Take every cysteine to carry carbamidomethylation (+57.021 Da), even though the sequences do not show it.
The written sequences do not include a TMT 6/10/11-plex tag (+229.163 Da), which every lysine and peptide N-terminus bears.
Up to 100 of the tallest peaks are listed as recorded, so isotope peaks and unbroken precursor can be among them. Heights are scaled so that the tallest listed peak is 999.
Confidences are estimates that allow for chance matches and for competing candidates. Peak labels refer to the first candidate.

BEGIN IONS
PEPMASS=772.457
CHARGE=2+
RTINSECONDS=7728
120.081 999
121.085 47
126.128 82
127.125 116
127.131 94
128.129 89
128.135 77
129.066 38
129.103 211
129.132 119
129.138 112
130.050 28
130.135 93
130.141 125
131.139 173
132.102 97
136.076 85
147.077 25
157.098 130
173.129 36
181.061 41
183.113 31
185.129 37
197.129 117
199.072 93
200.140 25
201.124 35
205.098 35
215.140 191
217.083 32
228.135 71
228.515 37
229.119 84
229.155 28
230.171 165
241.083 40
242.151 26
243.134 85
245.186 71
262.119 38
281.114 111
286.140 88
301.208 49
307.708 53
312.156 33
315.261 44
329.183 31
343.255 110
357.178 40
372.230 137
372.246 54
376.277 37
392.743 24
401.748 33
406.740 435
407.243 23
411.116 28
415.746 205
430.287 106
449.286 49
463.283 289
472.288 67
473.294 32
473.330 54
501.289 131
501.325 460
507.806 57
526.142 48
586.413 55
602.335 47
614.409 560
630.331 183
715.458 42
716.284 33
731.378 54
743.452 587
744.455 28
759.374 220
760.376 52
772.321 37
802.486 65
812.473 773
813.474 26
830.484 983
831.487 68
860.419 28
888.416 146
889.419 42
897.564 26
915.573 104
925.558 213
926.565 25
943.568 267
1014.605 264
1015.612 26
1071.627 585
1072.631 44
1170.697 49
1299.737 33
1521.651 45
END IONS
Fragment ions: y_1 +L 132.102 | y_2 +I 245.186 | b_1 +L 343.255 | b_2 +S 430.287 | b_3 +A 501.325 | b_4 +I 614.409 | b_5 +E 743.452 | b_6 +S 830.484 | b_7 +L 943.568 | b_8 +A 1014.605 | b_9 +G 1071.627 | b_10 +V 1170.697 | b_11 +E 1299.737 | b_6-H2O 812.473 | b_7-H2O 925.558 | a_1 315.261 | a_3 473.330 | a_4 586.413 | a_5 715.458 | a_6 802.486 | a_7 915.573 | AG internal 129.066 | GV-CO internal 129.103 | GV internal 157.098 | SL-CO internal 173.129 | SL-H2O internal 183.113 | AI internal 185.129 | ES-H2O internal 199.072 | SL internal 201.124 | IE-CO internal 215.140 | ES internal 217.083 | AGV internal 228.135 | VE internal 229.119 | LAG internal 242.151 | IE internal 243.134 | GVE internal 286.140 | SLAG internal 329.183 | AGVE internal 357.178 | tag ion 230.171 | reporter ion 126.128 | reporter ion 127.125 | reporter ion 127.131 | reporter ion 128.129 | reporter ion 128.135 | reporter ion 129.132 | reporter ion 129.138 | reporter ion 130.135 | reporter ion 130.141 | reporter ion 131.139 | b_5 iso1 744.455 | b_6-H2O iso1 813.474 | b_6 iso1 831.487 | b_7-H2O iso1 926.565 | b_8 iso1 1015.612 | b_9 iso1 1072.631
Possible identities: {"LSAIESLAGVEIL": "near certain"}
Modifications: only the fixed ones | Backbone bonds with an ion: 12 of 12 | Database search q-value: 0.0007 | Measured neutral mass: 1542.899 Da | Order not shown by the fragments: none

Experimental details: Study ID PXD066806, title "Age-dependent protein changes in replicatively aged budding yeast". The biological material was derived from Saccharomyces cerevisiae. Conditions of this sample: strain: BY4743 (diploid); material: isolated nuclei. The proteins were cleaved with trypsin. The data come from Q Exactive.